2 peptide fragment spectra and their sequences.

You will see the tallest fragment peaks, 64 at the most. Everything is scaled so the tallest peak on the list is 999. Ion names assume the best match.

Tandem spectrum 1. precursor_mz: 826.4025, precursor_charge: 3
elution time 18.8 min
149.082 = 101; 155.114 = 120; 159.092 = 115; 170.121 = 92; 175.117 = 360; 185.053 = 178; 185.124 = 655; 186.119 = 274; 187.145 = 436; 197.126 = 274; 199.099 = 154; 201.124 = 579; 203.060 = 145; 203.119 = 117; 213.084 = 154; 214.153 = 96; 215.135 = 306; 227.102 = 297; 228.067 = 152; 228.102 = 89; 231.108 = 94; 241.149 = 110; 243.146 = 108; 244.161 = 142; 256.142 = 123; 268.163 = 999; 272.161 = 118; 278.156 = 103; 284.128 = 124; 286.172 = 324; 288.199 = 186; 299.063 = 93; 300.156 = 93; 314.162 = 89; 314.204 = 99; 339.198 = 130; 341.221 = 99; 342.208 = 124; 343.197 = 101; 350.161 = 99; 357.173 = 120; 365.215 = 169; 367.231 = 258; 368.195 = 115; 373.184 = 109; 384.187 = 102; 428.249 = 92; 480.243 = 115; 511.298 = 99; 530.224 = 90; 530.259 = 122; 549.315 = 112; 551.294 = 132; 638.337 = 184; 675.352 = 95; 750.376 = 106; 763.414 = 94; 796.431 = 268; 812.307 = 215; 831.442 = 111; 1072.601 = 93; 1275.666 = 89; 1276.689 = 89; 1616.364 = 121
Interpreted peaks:
y1 175.117
y2 288.199
y4^2+ 244.161
y7 831.442
y14^2+ 750.376
b2 201.124
b5 480.243
y5-17^2+ 300.156
Putative peptide: TVHAAPETNGIGSPEGQSQEAQLR (fairly high, 85%) or something unlisted (very low, 15%)
Modifications: none; Formula: C102H165N33O39; Error: -3.5 ppm

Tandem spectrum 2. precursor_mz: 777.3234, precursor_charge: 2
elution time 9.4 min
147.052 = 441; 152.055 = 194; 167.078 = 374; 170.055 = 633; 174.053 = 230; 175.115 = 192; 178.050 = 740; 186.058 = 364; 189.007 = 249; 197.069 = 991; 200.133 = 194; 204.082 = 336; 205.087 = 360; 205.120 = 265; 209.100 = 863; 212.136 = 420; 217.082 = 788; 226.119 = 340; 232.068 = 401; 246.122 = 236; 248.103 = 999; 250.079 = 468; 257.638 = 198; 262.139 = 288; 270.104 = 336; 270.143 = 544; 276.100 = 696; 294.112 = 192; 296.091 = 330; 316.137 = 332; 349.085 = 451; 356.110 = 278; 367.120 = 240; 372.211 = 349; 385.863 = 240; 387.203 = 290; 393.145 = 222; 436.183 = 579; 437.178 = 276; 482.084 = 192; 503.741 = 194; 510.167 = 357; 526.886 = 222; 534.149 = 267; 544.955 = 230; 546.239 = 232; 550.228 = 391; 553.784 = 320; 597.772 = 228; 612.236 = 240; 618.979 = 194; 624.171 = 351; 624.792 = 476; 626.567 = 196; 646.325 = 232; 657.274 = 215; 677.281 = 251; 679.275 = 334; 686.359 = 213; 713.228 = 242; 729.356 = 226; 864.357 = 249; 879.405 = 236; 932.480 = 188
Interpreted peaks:
y2 262.139
y3 436.183
y4 550.228
y5 679.275
y7 864.357
b2 276.100
a2 248.103
Putative peptide: TC[+71.0371]VADENAENC[+71.0371]DK (fairly high, 90%)

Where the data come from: Experimental condition: treatment: dexamethasone + fluoxetine. Protein digestion was performed with trypsin. Precursor fragmentation: CID.